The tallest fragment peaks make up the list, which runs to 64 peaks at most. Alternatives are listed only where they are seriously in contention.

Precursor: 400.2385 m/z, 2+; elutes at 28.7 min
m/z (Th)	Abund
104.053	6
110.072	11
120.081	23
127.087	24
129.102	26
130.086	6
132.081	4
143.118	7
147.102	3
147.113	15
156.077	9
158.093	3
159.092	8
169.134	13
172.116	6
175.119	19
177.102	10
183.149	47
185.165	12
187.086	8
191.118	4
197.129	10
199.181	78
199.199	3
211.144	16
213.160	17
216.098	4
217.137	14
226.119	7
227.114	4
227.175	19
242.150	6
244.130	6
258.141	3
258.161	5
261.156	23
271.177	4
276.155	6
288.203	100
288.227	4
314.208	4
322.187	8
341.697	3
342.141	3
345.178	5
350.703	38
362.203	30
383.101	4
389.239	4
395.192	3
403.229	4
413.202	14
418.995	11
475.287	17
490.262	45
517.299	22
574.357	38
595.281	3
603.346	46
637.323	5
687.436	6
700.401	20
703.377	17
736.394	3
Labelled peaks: y1-NH3 = 158.093, a2 = 169.134, y1 = 175.119, b2 = 197.129, y2-NH3 = 271.177, y2 = 288.203, y6-H2O²⁺ = 341.697, y6²⁺ = 350.703, y3 = 403.229, internal PLSD = 413.202, y4 = 490.262, y5 = 603.346, y6 = 700.401
Possible peptides:
  VPLSDLR (prob. 0.99)
PTMs: none
Precursor mass error: +3.1 ppm
Intensity explained: 34%
From protein: Central apparatus associated protein C1a-86 (CHLRE_02g112100v5, Q45QX3)
Species: Chlamydomonas reinhardtii
Precursor neutral mass: 798.462 Da
Residues the ladder does not order: none

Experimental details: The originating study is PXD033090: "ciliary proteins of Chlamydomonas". The sample was sourced from Chlamydomonas reinhardtii. Recorded for this sample: strain: 21gr (CC-1690, mt+); genotype: wild type; material: cilia. The protease used was trypsin. Instrument used: Q Exactive HF. Fragmentation used: HCD.